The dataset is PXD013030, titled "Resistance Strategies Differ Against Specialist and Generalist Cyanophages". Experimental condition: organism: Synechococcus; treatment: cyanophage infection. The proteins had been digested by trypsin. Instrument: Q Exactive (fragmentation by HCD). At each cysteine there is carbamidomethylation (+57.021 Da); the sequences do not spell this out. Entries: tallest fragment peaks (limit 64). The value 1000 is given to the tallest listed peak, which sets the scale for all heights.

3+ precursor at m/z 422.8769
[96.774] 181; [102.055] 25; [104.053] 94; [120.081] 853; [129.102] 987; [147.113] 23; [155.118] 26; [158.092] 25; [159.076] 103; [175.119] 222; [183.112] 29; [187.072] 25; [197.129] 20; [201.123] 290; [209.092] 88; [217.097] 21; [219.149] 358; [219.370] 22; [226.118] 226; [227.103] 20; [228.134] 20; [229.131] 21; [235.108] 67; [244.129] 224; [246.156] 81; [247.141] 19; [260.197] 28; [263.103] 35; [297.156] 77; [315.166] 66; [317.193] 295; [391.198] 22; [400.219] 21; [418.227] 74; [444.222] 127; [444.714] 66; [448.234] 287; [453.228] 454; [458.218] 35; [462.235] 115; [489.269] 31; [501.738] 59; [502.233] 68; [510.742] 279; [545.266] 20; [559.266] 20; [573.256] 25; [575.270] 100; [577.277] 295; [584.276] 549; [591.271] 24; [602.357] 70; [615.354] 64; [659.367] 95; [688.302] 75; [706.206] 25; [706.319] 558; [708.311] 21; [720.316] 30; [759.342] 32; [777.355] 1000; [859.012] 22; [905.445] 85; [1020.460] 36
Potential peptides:
1) VFDKAEEMAAR	0.99
Molecular formula: C54H87N15O18S
Monoisotopic mass: 1265.6074 Da
Precursor error: +1.1 ppm
Share of listed intensity explained: 70%
Residues the ladder does not order: none
What each peak is: 102.055 (imm E), 104.053 (imm M), 120.081 (imm F), 158.092 (y1-NH3), 175.119 (y1), 219.149 (a2), 229.131 (b2-H2O), 235.108 (internal-FD-CO), 244.129 (internal-DK), 246.156 (y2), 247.141 (b2), 263.103 (internal-FD), 315.166 (internal-DKA), 317.193 (y3), 391.198 (internal-FDK), 444.222 (y8-H2O++), 444.714 (y8-NH3++), 448.234 (y4), 453.228 (y8++), 462.235 (internal-FDKA), 501.738 (y9-H2O++), 502.233 (b9-H2O++), 510.742 (y9++), 559.266 (y5-H2O), 575.270 (y10-H2O++), 577.277 (y5), 584.276 (y10++), 688.302 (y6-H2O), 706.319 (y6), 759.342 (y7-H2O), 777.355 (y7), 905.445 (y8)